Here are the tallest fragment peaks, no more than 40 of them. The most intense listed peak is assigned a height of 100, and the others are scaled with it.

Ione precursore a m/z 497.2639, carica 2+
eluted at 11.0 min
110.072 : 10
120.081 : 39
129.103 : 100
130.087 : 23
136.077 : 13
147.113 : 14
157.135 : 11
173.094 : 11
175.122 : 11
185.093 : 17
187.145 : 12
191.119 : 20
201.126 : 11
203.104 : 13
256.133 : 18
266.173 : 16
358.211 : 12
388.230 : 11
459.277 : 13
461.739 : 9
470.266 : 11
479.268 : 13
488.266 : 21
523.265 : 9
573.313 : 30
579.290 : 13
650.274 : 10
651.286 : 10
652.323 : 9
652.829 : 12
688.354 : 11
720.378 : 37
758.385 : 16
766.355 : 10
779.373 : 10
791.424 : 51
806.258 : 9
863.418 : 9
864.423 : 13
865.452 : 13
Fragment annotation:
- immonium F, 120.081
- y1, 175.122
- b2-H2O, 185.093
- b2, 203.104
- b3-H2O, 256.133
- y3, 388.230
- y4, 459.277
- precursor-H2O 2+, 488.266
- y5, 573.313
- y6, 720.378
- y7, 791.424
Call: TTAFNAVNR, 99%
PTMs: none; Formula: C42H68N14O14; Error: +9.4 ppm; Matched intensity: 37%; Cleavages seen: 6 of 8; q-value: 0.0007; Protein: Uncharacterized protein (DEACI_2073, A0A8S0XX15); Species: Acididesulfobacillus acetoxydans; Observed mass: 992.513 Da; Stretches of unproven order: V7-N8

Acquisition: The specimen is from Acididesulfobacillus acetoxydans. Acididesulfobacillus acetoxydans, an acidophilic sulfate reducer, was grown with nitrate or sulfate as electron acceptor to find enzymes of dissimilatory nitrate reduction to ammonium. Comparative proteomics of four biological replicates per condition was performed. Experimental condition: strain: DSM 29876; material: cells; medium: anoxic basal medium with glycerol and yeast extract; time: mid-exponential phase; treatment: nitrate as electron acceptor (20 mM nitrate). Digestion protease: trypsin. Acquired on Orbitrap Exploris 480 with HCD.